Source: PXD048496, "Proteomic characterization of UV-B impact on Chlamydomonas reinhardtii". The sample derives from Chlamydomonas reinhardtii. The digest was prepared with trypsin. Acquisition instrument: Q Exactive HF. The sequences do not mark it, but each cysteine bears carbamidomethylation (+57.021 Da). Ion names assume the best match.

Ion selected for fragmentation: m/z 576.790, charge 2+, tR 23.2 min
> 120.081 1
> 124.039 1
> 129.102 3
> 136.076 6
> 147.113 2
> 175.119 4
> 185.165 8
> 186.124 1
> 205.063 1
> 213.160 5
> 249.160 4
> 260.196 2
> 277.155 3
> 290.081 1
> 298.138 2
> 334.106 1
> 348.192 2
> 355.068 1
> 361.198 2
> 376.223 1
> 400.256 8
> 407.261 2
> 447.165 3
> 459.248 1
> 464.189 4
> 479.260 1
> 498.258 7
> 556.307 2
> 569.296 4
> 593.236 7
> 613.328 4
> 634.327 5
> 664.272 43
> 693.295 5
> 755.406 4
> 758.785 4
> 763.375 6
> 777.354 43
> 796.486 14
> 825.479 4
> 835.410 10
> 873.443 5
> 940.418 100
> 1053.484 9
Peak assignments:
ion	m/z
y1	175.119
y3	464.189
y4	593.236
y5	664.272
y6	777.354
y7	940.418
b2	213.160
b3	376.223
y3-NH3	447.165
a2	185.165
internal LY-CO	249.160
internal LY	277.155
internal EC	290.081
internal YLA	348.192
imm. Y	136.076
Rank 1: VLYLAECER (99%)
Elemental formula: C50H81N13O16S
Theoretical neutral mass: 1151.5645 Da
Protein: Armadillo-like repeats domain-containing protein (CHLRE_09g402950v5, A0A2K3DCP5)